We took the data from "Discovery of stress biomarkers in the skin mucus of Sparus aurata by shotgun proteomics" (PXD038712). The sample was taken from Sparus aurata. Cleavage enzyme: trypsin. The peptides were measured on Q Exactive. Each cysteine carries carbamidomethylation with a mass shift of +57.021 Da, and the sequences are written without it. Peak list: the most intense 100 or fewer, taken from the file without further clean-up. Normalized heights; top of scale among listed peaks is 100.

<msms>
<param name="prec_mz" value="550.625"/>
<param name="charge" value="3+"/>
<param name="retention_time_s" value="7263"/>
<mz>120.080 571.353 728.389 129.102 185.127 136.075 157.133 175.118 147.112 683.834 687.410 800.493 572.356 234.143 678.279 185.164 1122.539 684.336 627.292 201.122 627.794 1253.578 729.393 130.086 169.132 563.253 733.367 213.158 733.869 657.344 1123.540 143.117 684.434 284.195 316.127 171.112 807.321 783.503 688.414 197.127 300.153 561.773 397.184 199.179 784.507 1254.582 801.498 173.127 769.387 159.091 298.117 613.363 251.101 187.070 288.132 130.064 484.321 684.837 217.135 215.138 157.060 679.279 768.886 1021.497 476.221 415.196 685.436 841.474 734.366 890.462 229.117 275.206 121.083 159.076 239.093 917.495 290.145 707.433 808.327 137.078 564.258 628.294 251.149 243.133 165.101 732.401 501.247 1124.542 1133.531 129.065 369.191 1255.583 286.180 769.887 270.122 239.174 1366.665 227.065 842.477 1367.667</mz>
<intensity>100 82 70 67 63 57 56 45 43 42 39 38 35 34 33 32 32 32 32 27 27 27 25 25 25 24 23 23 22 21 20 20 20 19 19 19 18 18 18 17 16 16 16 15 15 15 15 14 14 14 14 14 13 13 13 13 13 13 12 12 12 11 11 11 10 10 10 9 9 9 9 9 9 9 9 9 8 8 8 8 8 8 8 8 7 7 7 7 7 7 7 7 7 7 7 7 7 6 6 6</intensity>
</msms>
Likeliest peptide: IAVLMTMIREEESK
Probability correct: 99%
Elemental formula: C70H124N18O23S2; Theoretical neutral mass: 1648.8528 Da; Bonds covered: 8 of 13; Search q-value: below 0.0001; Protein match: EH-domain containing 4 (ehd4, A0A671V8X3); Taxon: Sparus aurata; Measured neutral mass: 1648.853 Da; Residues the ladder does not order: M7-E12
Matched peaks:
129.10  y1-H2O
130.09  y1-NH3
147.11  y1
157.13  a2
185.13  b2
234.14  y2
284.20  b3
561.77  y9^2+
627.29  y10^2+
627.79  y10^2+ isotope
628.29  y10^2+ 2nd isotope
683.83  y11^2+
684.34  y11^2+ isotope
684.84  y11^2+ 2nd isotope
733.37  y12^2+
733.87  y12^2+ isotope
734.37  y12^2+ 2nd isotope
768.89  y13^2+
769.39  y13^2+ isotope
769.89  y13^2+ 2nd isotope
1021.50  y8
1122.54  y9
1123.54  y9 isotope
1124.54  y9 2nd isotope
1253.58  y10
1254.58  y10 isotope
1255.58  y10 2nd isotope
1366.67  y11
1367.67  y11 isotope